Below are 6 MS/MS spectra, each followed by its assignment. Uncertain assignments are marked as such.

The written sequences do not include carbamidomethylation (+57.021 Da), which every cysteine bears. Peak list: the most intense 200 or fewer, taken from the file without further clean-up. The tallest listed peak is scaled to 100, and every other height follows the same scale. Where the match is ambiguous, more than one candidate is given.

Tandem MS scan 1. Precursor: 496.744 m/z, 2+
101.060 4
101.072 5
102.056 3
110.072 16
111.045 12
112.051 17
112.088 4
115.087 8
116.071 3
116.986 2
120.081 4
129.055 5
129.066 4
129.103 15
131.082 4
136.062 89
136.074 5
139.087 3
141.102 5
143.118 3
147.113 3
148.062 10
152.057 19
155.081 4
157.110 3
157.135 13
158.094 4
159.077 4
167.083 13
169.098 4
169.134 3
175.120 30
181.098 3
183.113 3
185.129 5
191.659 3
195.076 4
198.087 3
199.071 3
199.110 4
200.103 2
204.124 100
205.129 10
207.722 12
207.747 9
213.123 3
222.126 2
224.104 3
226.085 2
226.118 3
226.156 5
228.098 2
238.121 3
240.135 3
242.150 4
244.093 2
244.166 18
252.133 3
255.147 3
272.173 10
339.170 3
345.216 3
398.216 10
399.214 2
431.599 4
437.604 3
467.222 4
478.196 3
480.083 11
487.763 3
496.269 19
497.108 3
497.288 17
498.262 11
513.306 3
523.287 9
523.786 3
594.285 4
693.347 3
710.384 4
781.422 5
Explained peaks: 147.113 (y1), 244.166 (y2), 345.216 (y3), 513.306 (y5), 185.129 (b2), 242.150 (b3), 129.103 (y1-18), 226.156 (y2-18), 710.384 (y8-98), 781.422 (y9-98), 157.135 (a2)
Peptide candidates:
1. LAGAS(ph)PATPK, fairly confident
Formula: C40H70N11O16P
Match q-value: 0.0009

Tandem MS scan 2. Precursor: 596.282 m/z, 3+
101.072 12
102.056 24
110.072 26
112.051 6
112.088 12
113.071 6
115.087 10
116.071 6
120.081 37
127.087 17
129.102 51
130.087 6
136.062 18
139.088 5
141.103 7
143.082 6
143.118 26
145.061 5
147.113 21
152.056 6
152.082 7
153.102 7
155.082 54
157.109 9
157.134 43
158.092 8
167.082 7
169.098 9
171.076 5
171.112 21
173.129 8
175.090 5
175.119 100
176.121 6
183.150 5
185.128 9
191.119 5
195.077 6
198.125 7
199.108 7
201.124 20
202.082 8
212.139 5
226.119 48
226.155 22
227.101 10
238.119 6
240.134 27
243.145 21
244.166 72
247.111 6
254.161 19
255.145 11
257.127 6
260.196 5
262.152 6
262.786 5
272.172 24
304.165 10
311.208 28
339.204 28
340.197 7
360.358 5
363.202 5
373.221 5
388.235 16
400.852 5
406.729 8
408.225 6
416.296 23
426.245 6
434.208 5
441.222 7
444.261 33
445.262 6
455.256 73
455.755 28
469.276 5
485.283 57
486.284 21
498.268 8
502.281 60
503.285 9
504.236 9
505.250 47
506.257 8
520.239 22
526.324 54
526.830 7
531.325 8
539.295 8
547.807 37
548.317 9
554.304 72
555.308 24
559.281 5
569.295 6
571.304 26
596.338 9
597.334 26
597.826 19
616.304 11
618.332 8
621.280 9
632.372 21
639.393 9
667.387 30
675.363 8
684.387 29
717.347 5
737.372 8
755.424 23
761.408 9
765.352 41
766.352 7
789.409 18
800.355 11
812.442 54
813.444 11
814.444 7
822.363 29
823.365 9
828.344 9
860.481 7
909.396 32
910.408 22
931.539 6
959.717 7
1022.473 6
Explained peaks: 175.119 (y1), 304.165 (y2), 520.239 (y4), 621.280 (y5), 822.363 (y8), 909.396 (y9), 1022.473 (y10), 765.352 (b6), 157.109 (y1-18), 158.092 (y1-17), 559.281 (y11-18^2), 616.304 (y12-17^2), 441.222 (b4-98), 554.304 (b5-98), 667.387 (b6-98), 737.372 (a6), 102.056 (E immonium), 112.088 (R-17 immonium), 176.121 (y1 M+1), 555.308 (b5-98 M+1), 766.352 (b6 M+1), 823.365 (y8 M+1)
Peptide candidates:
1. NRTS(ph)LLLSGGSTSEER, leaning
2. NRT(ph)SLLLSGGSTSEER, doubtful
The doubt is over which residue is modified.

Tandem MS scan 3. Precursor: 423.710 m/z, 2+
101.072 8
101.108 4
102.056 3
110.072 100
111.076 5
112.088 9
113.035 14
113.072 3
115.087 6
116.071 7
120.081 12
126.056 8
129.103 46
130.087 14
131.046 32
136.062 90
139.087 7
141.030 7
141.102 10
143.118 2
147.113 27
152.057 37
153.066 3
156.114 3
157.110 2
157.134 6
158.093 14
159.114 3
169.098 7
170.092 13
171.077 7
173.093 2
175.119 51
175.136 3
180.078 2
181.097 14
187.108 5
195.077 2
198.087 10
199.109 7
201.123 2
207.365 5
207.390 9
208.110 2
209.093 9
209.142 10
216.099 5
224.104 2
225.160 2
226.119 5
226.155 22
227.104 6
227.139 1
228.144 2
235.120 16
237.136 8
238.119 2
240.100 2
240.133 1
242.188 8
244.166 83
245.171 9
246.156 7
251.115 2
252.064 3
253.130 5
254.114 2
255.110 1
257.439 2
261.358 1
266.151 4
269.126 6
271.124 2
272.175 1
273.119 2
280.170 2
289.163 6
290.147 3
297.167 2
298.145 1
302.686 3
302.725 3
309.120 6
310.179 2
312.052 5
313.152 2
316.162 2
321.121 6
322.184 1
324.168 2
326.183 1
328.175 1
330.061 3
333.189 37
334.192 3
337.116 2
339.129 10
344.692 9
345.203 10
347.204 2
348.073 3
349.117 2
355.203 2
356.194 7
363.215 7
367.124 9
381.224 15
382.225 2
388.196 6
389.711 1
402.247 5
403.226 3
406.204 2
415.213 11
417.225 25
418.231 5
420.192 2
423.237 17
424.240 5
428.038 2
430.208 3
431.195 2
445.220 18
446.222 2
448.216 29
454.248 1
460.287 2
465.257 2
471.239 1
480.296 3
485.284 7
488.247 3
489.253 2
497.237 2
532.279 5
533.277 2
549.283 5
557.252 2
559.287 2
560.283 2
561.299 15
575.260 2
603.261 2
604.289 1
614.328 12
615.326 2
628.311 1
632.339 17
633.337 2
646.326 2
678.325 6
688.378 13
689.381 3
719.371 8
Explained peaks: 175.119 (y1), 289.163 (y3), 402.247 (y4), 549.283 (y5), 678.325 (y6), 388.196 (y7^2), 169.098 (b2), 157.110 (y1-18), 158.093 (y1-17), 485.284 (y5-64), 614.328 (y6-64), 356.194 (y7-64^2), 141.102 (a2), 102.056 (E immonium), 112.088 (R-17 immonium), 615.326 (y6-64 M+1)
Peptide candidates:
1. APEM(ox)LGGR, fairly confident
Formula: C34H59N11O12S
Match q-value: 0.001

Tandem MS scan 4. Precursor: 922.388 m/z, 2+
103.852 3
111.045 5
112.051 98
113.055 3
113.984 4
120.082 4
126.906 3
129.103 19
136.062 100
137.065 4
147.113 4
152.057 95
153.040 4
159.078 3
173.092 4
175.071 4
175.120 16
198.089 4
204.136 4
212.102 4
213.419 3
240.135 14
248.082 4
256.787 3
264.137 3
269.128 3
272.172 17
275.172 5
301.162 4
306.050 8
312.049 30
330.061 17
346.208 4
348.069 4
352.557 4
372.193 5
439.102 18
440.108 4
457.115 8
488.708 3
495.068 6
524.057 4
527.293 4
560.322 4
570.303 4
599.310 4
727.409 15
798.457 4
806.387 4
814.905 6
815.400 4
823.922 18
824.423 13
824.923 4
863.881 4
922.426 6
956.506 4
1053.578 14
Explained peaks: 147.113 (y1), 204.136 (y2), 275.172 (y3), 346.208 (y4), 727.409 (y9), 798.457 (y10), 956.506 (y12), 1053.578 (y13), 527.293 (y13^2), 159.078 (b2), 129.103 (y1-18)
Peptide candidates:
1. SASS(ph)S(ph)PNPSAAPAAAAAAGK, tentative
2. SAS(ph)SS(ph)PNPSAAPAAAAAAGK, doubtful
3. S(ph)ASSS(ph)PNPSAAPAAAAAAGK, doubtful
The doubt is over which residue is modified.

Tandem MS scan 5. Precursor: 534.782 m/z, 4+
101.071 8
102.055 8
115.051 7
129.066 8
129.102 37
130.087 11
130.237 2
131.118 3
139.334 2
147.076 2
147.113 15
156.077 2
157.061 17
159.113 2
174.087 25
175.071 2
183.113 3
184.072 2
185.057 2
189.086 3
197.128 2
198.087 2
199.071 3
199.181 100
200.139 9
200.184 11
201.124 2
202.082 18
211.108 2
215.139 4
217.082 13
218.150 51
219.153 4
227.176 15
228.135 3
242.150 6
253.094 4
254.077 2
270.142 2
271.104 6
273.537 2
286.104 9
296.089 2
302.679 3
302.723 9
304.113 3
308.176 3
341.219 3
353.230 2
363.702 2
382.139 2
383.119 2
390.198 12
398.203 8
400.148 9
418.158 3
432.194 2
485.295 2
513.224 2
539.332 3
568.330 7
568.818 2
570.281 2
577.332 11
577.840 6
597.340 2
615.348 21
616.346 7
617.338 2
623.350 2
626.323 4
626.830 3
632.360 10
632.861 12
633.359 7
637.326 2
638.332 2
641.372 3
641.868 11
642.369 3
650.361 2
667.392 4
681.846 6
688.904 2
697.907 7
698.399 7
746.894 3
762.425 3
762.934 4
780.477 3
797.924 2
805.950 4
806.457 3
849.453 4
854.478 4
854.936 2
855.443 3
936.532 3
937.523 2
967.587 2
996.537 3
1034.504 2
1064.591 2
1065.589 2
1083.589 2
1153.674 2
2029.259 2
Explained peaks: 147.113 (y1), 218.150 (y2), 390.198 (y4), 615.348 (y6), 308.176 (y6^2), 626.323 (y11^2), 746.894 (y13^2), 854.936 (y15^2), 637.326 (y17^3), 227.176 (b2), 341.219 (b3), 129.102 (y1-18), 130.087 (y1-17), 200.139 (y2-18), 201.124 (y2-17), 597.340 (y6-18), 854.478 (y8-98), 1153.674 (y11-98), 577.332 (y11-98^2), 641.372 (y12-98^2), 681.846 (y12-17^2), 697.907 (y13-98^2), 762.425 (y14-98^2), 805.950 (y15-98^2), 849.453 (y16-98^2), 199.181 (a2), 147.076 (int SS-28), 157.061 (int SS-18), 174.087 (int NS-28), 175.071 (int SS), 184.072 (int NS-18), 189.086 (int SE-28), 199.071 (int SE-18), 202.082 (int NS), 217.082 (int SE), 228.135 (int IN), 242.150 (int IQ), 286.104 (int SSE-18), 304.113 (int SSE), 398.203 (int PKGD), 418.158 (int NSSE), 101.071 (Q immonium), 102.055 (E immonium), 200.184 (a2 M+1), 219.153 (y2 M+1), 616.346 (y6 M+1), 626.830 (y11^2 M+1), 806.457 (y15-98^2 M+1), 855.443 (y15^2 M+1)
Peptide candidates:
1. LINSSEIQSVLRT(ph)PKGDAK, tentative
2. LINSSEIQS(ph)VLRTPKGDAK, tentative
The doubt is over which residue is modified.

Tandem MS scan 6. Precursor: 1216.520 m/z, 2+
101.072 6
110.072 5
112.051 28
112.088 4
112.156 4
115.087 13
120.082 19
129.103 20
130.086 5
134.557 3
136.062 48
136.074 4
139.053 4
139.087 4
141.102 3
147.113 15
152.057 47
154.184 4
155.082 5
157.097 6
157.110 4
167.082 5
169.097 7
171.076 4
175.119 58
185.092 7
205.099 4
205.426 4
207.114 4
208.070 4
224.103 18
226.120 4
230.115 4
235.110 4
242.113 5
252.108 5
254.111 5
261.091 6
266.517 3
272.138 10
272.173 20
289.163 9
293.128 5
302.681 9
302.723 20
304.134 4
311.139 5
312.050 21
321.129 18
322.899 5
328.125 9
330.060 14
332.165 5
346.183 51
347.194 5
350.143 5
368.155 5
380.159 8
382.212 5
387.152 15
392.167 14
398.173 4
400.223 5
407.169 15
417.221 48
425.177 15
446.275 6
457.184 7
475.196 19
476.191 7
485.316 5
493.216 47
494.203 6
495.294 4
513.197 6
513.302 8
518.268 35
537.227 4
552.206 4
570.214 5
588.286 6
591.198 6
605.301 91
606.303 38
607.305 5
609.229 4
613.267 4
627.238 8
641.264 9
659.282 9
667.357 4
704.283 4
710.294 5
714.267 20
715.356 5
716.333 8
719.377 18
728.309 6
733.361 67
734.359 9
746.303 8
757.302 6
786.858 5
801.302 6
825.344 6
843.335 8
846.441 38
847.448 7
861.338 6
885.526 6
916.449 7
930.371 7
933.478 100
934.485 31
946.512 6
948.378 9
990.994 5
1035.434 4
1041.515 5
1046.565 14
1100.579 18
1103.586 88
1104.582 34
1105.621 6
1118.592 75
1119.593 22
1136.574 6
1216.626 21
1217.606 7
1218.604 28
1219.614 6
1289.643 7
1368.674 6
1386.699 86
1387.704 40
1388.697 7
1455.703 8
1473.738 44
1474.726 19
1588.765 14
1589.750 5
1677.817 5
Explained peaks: 175.119 (y1), 289.163 (y2), 346.183 (y3), 417.221 (y4), 518.268 (y5), 605.301 (y6), 733.361 (y7), 846.441 (y8), 933.478 (y9), 1046.565 (y10), 1103.586 (y11), 1218.604 (y12), 1289.643 (y13), 1386.699 (y14), 1473.738 (y15), 1588.765 (y16), 235.110 (b2), 157.110 (y1-18), 272.138 (y2-17), 715.356 (y7-18), 716.333 (y7-17), 916.449 (y9-17), 1368.674 (y14-18), 1455.703 (y15-18), 475.196 (b6-98), 659.282 (b8-98), 746.303 (b9-98), 861.338 (b10-98), 948.378 (b11-98), 207.114 (a2), 141.102 (int PA-28), 155.082 (int GP), 157.097 (int PS-28), 167.082 (int PS-18), 169.097 (int PA), 185.092 (int PS), 224.103 (int GPS-18), 230.115 (int TAG), 242.113 (int GPS), 387.152 (int PSSD), 101.072 (Q immonium), 112.088 (R-17 immonium), 120.082 (F immonium), 606.303 (y6 M+1), 607.305 (y6 M+2), 734.359 (y7 M+1), 847.448 (y8 M+1), 934.485 (y9 M+1), 1104.582 (y11 M+1), 1219.614 (y12 M+1), 1387.704 (y14 M+1), 1388.697 (y14 M+2)
Peptide candidates:
1. FSGGS(ph)GPSSDSPADGLSLQSTAGNR, tentative
2. FS(ph)GGSGPSSDSPADGLSLQSTAGNR, doubtful
3. FSGGSGPS(ph)SDSPADGLSLQSTAGNR, doubtful
4. FSGGSGPSS(ph)DSPADGLSLQSTAGNR, doubtful
The doubt is over which residue is modified.

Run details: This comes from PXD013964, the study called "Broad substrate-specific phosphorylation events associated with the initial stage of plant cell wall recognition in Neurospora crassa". Origin (species): Neurospora crassa. Peptides were produced with trypsin as the protease. Spectra from Q Exactive.